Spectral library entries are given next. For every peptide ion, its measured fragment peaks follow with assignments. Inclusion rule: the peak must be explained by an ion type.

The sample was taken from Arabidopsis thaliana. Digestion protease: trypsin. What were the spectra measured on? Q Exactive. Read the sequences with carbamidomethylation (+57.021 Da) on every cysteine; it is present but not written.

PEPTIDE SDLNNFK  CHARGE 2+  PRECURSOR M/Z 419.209
60.045 / 69 [a1]
84.081 / 30 [Imm-K-NH3]
86.097 / 100 [Imm-L/I]
87.056 / 12 [Imm-N]
120.081 / 24 [Imm-F]
129.102 / 36 [y1-H2O]
130.086 / 12 [y1-NH3]
147.113 / 17 [y1]
175.071 / 38 [a2]
203.066 / 25 [b2]
228.134 / 13 [int. LN]
229.094 / 16 [int. NN]
294.181 / 21 [y2]
342.178 / 6 [int. LNN]
376.160 / 4 [int. NNF]
391.197 / 7 [y3-NH3]
408.224 / 12 [y3]
505.239 / 11 [y4-NH3]
522.265 / 21 [y4]
635.352 / 18 [y5]
Confidence: 99%